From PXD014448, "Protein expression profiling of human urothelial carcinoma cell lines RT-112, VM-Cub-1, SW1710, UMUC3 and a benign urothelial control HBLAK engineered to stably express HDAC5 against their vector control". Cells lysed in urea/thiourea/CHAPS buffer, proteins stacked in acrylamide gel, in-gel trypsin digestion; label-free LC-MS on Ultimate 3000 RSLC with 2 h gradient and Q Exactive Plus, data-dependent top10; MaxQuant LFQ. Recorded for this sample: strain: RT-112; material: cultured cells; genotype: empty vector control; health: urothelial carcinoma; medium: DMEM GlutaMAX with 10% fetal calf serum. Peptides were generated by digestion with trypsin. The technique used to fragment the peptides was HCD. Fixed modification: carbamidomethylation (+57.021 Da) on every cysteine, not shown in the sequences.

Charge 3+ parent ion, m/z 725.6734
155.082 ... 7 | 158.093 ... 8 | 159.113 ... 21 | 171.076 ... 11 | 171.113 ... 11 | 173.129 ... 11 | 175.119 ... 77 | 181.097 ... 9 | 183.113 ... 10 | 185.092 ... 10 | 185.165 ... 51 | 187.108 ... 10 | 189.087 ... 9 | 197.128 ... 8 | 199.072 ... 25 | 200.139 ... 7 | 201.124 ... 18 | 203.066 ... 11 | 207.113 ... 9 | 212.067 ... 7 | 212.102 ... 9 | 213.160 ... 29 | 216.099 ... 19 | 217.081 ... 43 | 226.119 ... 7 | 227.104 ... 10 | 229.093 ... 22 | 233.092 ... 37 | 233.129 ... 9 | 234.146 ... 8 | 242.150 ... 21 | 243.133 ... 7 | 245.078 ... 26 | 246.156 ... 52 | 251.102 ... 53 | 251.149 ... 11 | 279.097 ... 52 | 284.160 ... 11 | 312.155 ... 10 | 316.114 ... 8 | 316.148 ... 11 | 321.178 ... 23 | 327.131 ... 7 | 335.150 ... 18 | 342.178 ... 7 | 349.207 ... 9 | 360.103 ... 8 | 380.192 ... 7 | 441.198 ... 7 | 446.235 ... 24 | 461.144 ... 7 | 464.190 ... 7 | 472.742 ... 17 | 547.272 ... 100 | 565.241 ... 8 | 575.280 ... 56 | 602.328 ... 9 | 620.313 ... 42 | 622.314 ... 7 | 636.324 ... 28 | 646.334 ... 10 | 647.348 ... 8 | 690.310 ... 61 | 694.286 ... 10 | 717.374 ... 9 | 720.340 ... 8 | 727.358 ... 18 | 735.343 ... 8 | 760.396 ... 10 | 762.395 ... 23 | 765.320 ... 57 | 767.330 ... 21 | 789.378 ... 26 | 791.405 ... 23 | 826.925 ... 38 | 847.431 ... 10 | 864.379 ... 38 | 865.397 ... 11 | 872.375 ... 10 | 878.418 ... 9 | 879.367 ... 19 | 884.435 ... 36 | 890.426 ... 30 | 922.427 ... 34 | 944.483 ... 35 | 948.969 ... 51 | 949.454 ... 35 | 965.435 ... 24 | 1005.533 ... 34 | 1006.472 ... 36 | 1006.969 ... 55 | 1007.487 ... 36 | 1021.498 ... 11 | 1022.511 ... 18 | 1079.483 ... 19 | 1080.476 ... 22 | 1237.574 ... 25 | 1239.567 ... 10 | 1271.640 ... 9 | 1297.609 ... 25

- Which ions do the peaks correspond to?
  y1 at 175.119, y2 at 246.156, y4 at 446.235, y5 at 575.280, y6 at 690.310, y7 at 789.378, y8 at 890.426, y11 at 1297.609, y12 2+ at 727.358, y13 2+ at 791.405, y14 2+ at 826.925, y15 2+ at 884.435, y16 2+ at 948.969, y17 2+ at 1006.472, b2 at 279.097, b14 2+ at 865.397, b16 2+ at 965.435, y1-NH3 at 158.093, a2 at 251.102, internal-EDA at 316.114, internal-DED at 360.103, y17 2+ M+1 at 1006.969

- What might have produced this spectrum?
  YDEDAKRPYFTVDEAEAR (prob. 0.99)